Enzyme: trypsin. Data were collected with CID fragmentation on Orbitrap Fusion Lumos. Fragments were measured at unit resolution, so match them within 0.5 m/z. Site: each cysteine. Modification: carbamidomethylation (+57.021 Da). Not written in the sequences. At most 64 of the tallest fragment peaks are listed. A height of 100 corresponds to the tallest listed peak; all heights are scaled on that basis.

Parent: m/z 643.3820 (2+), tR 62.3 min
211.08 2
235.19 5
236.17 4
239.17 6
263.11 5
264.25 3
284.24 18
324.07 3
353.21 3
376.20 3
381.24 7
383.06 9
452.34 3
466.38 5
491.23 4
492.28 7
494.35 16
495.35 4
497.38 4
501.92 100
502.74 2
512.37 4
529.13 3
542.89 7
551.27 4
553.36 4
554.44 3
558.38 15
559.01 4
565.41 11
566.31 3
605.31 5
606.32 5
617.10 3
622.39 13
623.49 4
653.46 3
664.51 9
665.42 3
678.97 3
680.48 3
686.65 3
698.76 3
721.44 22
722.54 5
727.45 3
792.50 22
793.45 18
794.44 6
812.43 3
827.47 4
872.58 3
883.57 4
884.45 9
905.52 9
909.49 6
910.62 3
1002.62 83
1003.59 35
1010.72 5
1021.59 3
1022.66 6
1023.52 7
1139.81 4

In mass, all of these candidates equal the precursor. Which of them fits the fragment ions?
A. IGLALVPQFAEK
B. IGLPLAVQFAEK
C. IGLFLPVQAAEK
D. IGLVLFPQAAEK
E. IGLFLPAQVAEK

Best fit: B
Ion matches (b and y): 11 for A, 14 for B, 6 for C, 8 for D and 6 for E.

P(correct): 99%
Peak assignments: b3+ = 284.24, a4+ = 353.21, b4+ = 381.24, a5+ = 466.38, y4+ or b5+ = 494.35, y9++ = 501.92, y10++ = 558.38, b6+ = 565.41, b6+ 13C = 566.31, y5-NH3+ = 605.31, y5+ = 622.39, y5+ 13C = 623.49, b7+ = 664.51, b7+ 13C = 665.42, y6+ = 721.44, y6+ 13C = 722.54, y7+ or b8+ = 792.50, y8+ = 905.52, y9+ = 1002.62, y9+ 13C = 1003.59, b10+ = 1010.72, b11+ = 1139.81